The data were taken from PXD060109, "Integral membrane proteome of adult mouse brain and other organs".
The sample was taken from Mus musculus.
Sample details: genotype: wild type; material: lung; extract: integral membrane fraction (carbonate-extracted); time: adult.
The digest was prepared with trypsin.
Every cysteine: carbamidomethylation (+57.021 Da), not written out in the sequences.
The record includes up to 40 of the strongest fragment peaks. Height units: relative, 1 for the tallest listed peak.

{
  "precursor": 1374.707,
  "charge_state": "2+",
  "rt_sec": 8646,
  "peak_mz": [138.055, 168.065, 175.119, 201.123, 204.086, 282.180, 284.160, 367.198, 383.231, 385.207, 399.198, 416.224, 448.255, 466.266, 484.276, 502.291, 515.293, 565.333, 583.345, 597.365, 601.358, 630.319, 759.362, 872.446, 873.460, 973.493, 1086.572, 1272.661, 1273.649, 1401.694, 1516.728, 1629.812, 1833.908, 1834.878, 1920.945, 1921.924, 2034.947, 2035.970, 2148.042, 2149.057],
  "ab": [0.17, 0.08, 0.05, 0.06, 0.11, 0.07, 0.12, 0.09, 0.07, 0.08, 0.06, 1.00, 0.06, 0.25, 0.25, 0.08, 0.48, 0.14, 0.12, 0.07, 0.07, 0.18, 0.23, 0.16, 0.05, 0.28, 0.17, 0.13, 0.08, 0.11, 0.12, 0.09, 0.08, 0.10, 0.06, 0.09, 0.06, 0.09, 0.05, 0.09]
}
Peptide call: VSLTTVLNSGFLDEWLTLEDVPSGR
Assignment confidence: 99%
Also possible: none close
Monoisotopic mass: 2747.4018 Da; Explained intensity: 74%; Backbone bonds with an ion: 17 of 24; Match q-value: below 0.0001; Taxon: Mus musculus
Fragment ions: y4 = 416.224 | y5 = 515.293 | y9 = 973.493 | b5-18 = 484.276 | y7 = 759.362 | y6 = 630.319 | y10 = 1086.572 | y8 = 872.446 | y11 = 1272.661 | y13 = 1516.728 | b6-18 = 583.345 | VPS internal = 284.160 | y12 = 1401.694 | y14 = 1629.812 | y19 isotope = 2149.057 | y16 = 1833.908 | b5 = 502.291 | b4-18 = 383.231 | b6 = 601.358 | b3-18 = 282.180 | SL internal = 201.123 | y4-17 = 399.198 | y17 = 1920.945 | y18 = 2034.947 | y19 = 2148.042 | y1 = 175.119